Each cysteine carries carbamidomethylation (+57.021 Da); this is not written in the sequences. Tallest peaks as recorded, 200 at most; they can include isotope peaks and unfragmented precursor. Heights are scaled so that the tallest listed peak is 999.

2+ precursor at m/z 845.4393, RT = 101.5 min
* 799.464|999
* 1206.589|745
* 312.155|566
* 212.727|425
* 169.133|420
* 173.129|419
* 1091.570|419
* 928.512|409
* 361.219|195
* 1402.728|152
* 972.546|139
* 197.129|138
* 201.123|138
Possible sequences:
#1 SLSPVDYEPILDSVR (prob. 0.99)
Modified residues: none
Formula: C75H120N18O26
Theoretical neutral mass: 1688.8621 Da
Error: +1.1 ppm
Matched intensity: 89%
Observed mass: 1688.864 Da
Order not shown by the fragments: S1-L2, P4-V5, P9-D12, S13-R15
Fragment annotation: y7 799.464 | y10 1206.589 | int(PVD) 312.155 | int(PV-CO) 169.133 | a2 173.129 | y9 1091.570 | y8 928.512 | y3 361.219 | y12 1402.728 | int(PV) 197.129 | b2 201.123

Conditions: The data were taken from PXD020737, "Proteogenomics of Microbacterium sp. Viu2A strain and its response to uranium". Material from Microbacterium sp. was analysed. Proteins separated briefly by SDS-PAGE, excised as polyacrylamide bands, trypsin-digested; peptides analysed by nanoLC-MS/MS on a Q Exactive HF with a 180-min gradient. Enzyme: trypsin. Data were collected on Q Exactive HF.